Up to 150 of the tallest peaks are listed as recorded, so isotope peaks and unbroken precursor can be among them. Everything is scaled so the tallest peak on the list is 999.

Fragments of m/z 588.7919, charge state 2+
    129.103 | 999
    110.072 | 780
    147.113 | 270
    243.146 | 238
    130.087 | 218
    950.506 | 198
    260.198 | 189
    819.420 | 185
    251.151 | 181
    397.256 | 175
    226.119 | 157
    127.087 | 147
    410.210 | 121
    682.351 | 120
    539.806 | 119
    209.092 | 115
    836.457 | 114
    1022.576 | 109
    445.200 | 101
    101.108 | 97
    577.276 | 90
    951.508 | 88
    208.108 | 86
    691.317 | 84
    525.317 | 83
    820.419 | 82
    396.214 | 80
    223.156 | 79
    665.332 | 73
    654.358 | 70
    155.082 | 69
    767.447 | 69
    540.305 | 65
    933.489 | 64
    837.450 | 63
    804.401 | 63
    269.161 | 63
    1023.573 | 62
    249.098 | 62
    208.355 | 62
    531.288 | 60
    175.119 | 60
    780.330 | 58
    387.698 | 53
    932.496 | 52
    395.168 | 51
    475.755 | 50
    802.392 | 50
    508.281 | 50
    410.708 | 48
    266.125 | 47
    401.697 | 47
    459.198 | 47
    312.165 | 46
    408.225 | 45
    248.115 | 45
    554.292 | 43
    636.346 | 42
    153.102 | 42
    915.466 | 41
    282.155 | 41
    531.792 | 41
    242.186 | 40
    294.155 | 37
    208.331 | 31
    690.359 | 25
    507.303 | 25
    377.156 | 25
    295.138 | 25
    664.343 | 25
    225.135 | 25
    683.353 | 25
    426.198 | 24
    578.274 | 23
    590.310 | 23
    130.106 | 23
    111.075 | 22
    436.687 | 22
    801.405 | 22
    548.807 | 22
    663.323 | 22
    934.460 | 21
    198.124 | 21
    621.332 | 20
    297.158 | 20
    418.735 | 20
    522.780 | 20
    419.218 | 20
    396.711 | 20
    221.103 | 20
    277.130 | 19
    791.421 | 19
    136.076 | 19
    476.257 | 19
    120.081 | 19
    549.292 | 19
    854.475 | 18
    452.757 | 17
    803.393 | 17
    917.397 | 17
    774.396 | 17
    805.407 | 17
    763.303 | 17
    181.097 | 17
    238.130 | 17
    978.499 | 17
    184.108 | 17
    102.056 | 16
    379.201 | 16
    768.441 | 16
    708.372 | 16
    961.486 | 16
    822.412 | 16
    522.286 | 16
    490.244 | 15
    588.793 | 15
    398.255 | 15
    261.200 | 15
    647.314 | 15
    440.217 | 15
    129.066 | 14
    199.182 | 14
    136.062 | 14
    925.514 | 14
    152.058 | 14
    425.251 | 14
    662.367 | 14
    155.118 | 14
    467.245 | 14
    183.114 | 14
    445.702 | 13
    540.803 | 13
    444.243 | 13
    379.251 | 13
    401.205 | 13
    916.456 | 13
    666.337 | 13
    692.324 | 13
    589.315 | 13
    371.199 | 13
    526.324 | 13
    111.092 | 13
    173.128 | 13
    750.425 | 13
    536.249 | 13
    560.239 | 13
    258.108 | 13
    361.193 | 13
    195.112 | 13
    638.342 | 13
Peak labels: 147.113 y1 +K, 260.198 y2 +L, 397.256 y3 +H, 525.317 y4 +Q, 654.358 y5 +E, 767.447 y6 +L, 243.146 b2 +KN, 780.330 b6, 917.397 b7 +H, 459.198 b7²⁺, 129.103 y1-H2O, 130.087 y1-NH3, 242.186 y2-H2O, 507.303 y4-H2O, 636.346 y5-H2O, 750.425 y6-NH3, 836.457 y7-H3PO4, 418.735 y7-H3PO4²⁺, 950.506 y8-H3PO4, 475.755 y8-H3PO4²⁺, 225.135 b2-H2O, 226.119 b2-NH3, 312.165 b3-H3PO4, 425.251 b4-H3PO4, 554.292 b5-H3PO4, 682.351 b6-H3PO4, 763.303 b6-NH3, 819.420 b7-H3PO4, 410.210 b7-H3PO4²⁺, 932.496 b8-H3PO4, 101.108 a1, 539.806 precursor-H3PO4²⁺, 588.793 precursor²⁺, 223.156 int(HL-CO), 238.130 int(QH-CO), 251.151 int(HL), 258.108 int(EQ), 266.125 int(QH), 377.156 int(EQH-H2O), 395.168 int(EQH), 102.056 immonium E, 110.072 immonium H, 111.075 immonium H iso1, 130.106 y1-H2O iso1, 261.200 y2 iso1, 410.708 b7-H3PO4²⁺ iso1, 476.257 y8-H3PO4²⁺ iso1, 526.324 y4 iso1, 540.305 precursor-H3PO4²⁺ iso1, 540.803 precursor-H3PO4²⁺ iso2, 683.353 b6-H3PO4 iso1, 820.419 b7-H3PO4 iso1, 951.508 y8-H3PO4 iso1
Likeliest peptide: KNS[Phospho]LEQHLK
Estimated confidence: 99%
PTMs: phosphorylation on S3
Calculated monoisotopic mass: 1175.5700 Da
Mass error: -0.6 ppm
Precursor neutral mass: 1175.569 Da

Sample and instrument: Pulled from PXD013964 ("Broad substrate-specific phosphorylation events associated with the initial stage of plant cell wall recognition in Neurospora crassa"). Material from Neurospora crassa was analysed. The sample: strain: FGSC 2489; genotype: wild type; medium: Vogel's salts, pre-grown on 2% sucrose; treatment: D-glucose; dose: 2 mM; time: 2 minute; extract: IMAC phosphopeptide enrichment. Protease: trypsin. What were the spectra measured on? Q Exactive.